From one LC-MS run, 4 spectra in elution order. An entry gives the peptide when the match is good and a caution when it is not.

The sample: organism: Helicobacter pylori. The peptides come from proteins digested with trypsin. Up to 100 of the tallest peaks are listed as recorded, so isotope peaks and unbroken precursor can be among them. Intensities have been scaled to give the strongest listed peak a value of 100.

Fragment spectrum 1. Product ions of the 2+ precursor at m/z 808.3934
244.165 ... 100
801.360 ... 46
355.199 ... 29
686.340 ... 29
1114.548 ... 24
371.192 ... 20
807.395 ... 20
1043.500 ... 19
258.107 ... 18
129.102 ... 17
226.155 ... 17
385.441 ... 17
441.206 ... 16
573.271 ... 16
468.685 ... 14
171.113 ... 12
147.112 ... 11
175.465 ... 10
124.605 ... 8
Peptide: LGEAMANKN(+0.98)NAEQPK, probability 0.60; LGEAMANKNN(+0.98)AEQPK, probability 0.10; LGEAMAN(+0.98)KNNAEQPK, probability 0.10; LGEAMANKNNAEQ(+0.98)PK, probability 0.05
From protein: Chaperone protein DnaK (dnaK, P55994) | Neutral mass: 1614.772 Da
Marked peaks (best match): 147.112 y1, 244.165 y2, 686.340 y6, 801.360 y7, 1043.500 y9, 1114.548 y10, 171.113 b2, 371.192 b4, 573.271 b6, 129.102 y1-H2O, 226.155 y2-H2O, 355.199 y3-NH3, 258.107 internal EQ

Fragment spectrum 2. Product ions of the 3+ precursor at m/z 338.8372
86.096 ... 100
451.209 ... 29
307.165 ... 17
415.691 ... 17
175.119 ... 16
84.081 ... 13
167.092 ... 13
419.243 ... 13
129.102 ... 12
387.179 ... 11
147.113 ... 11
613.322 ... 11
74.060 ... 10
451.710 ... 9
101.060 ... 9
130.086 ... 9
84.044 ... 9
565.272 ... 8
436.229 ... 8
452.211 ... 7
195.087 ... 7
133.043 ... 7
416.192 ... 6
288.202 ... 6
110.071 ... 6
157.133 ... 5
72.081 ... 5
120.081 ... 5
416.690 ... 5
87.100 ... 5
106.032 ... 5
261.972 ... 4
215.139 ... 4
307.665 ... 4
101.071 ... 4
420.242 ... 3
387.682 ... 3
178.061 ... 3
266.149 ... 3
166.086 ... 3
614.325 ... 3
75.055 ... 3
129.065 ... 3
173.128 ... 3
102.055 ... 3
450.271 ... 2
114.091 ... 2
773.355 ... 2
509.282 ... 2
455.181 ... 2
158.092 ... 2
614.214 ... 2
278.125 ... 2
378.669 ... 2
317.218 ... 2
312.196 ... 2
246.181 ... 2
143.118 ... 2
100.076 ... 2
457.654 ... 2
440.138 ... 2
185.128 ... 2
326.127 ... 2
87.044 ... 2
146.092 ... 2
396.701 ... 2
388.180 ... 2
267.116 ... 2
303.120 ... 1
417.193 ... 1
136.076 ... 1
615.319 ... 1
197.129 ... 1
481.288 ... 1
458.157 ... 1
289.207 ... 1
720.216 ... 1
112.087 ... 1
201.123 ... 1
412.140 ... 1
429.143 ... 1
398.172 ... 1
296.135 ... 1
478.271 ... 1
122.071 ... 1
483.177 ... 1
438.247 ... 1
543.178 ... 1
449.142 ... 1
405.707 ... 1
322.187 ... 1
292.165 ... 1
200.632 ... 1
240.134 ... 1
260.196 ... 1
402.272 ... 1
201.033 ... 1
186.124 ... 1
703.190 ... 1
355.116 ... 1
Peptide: IAGC(+57.02)H(+57.02)MIR, probability 0.75
Neutral mass: 1013.490 Da
Marked peaks: 175.119 y1, 288.202 y2, 419.243 y3, 613.322 y4, 307.165 y4++, 773.355 y5, 387.179 y5++, 415.691 y6++, 451.209 y7++, 185.128 b2, 158.092 y1-NH3, 378.669 y5-NH3++, 157.133 a2, 101.071 internal AG-CO, 129.065 internal AG, 326.127 internal H(+57.02)M, 355.116 internal C(+57.02)H(+57.02), 412.140 internal GC(+57.02)H(+57.02), 483.177 internal AGC(+57.02)H(+57.02), 543.178 internal GC(+57.02)H(+57.02)M, 86.096 imm. L/I, 110.071 imm. H, 112.087 imm. R-NH3, 133.043 imm. C(cam), 87.100 imm. L/I isotope, 289.207 y2 isotope, 307.665 y4++ isotope, 387.682 y5++ isotope, 388.180 y5++ 2nd isotope, 416.192 y6++ isotope, 416.690 y6++ 2nd isotope, 417.193 y6++ 3rd isotope, 420.242 y3 isotope, 451.710 y7++ isotope, 452.211 y7++ 2nd isotope, 614.325 y4 isotope

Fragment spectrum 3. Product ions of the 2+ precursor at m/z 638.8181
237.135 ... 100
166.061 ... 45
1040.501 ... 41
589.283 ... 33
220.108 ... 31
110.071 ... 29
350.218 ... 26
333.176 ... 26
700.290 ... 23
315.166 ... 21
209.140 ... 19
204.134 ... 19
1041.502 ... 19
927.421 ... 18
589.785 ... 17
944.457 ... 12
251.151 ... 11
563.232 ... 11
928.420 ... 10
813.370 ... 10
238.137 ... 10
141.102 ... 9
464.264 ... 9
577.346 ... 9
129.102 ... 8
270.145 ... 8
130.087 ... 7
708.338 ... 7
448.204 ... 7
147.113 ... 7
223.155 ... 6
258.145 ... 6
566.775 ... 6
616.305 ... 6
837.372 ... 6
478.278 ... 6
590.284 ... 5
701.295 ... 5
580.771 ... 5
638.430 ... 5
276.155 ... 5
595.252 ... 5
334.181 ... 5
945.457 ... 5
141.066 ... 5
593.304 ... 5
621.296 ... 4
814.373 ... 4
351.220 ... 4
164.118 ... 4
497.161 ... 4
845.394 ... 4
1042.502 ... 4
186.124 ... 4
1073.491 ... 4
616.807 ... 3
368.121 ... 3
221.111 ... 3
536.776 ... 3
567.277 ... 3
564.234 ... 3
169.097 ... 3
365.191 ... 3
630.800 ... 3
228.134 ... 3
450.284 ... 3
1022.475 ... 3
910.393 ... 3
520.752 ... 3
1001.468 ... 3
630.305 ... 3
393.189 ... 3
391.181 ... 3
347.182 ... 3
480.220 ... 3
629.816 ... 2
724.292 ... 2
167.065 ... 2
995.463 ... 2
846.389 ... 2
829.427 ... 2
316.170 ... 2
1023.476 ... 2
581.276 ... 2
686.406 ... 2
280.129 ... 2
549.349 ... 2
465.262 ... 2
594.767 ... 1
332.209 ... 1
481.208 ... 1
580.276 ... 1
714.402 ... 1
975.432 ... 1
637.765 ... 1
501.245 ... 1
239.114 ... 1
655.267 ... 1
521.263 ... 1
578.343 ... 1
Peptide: VHLNLHDDE(+57.02)K, probability 0.65; VHLNLHDD(+57.02)EK, probability 0.10
Too few site-determining ions to place the modification firmly.
Neutral mass: 1275.622 Da
Marked peaks (best match): 147.113 y1, 333.176 y2, 448.204 y3, 563.232 y4, 700.290 y5, 813.370 y6, 927.421 y7, 1040.501 y8, 520.752 y8++, 589.283 y9++, 237.135 b2, 350.218 b3, 464.264 b4, 577.346 b5, 714.402 b6, 829.427 b7, 944.457 b8, 129.102 y1-H2O, 130.087 y1-NH3, 315.166 y2-H2O, 910.393 y7-NH3, 580.276 y9-H2O++, 580.771 y9-NH3++, 332.209 b3-H2O, 209.140 a2, 549.349 a5, 686.406 a6, 629.816 prec-H2O++, 630.305 prec-NH3++, 223.155 internal HL-CO, 228.134 internal LN, 251.151 internal HL, 365.191 internal HLN, 368.121 internal HDD, 478.278 internal HLNL, 480.220 internal NLHD, 481.208 internal LHDD, 110.071 imm. H, 238.137 b2 isotope, 316.170 y2-H2O isotope, 334.181 y2 isotope, 351.220 b3 isotope, 564.234 y4 isotope, 581.276 y9-NH3++ isotope, 589.785 y9++ isotope, 590.284 y9++ 2nd isotope, 701.295 y5 isotope, 814.373 y6 isotope, 928.420 y7 isotope, 945.457 b8 isotope, 1041.502 y8 isotope, 1042.502 y8 2nd isotope

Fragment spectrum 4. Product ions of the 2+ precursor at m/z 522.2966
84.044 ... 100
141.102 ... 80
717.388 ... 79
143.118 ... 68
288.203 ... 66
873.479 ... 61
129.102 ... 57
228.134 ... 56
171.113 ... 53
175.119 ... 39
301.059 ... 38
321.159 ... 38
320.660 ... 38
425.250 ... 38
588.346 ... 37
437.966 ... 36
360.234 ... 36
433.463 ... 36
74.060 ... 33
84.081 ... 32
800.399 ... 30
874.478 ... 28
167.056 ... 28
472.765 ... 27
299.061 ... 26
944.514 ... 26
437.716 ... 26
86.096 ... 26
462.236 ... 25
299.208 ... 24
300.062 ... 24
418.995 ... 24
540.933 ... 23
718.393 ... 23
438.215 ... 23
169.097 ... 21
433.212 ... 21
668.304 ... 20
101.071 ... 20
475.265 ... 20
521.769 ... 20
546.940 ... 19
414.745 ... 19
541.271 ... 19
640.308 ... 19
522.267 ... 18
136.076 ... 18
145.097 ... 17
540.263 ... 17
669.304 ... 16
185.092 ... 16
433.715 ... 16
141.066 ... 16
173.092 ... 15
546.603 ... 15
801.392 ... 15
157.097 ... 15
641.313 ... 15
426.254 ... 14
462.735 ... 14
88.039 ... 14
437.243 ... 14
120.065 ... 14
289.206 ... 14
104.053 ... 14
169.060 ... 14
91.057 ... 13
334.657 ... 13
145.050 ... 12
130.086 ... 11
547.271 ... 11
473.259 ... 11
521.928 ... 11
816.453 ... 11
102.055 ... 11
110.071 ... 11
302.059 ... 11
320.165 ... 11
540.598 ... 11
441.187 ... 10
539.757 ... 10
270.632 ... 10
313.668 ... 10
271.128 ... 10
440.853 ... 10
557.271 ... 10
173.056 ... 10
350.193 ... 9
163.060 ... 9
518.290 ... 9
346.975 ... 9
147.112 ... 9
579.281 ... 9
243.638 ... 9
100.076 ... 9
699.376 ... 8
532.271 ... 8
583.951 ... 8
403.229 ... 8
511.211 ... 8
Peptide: unknown
Neutral mass: 1042.579 Da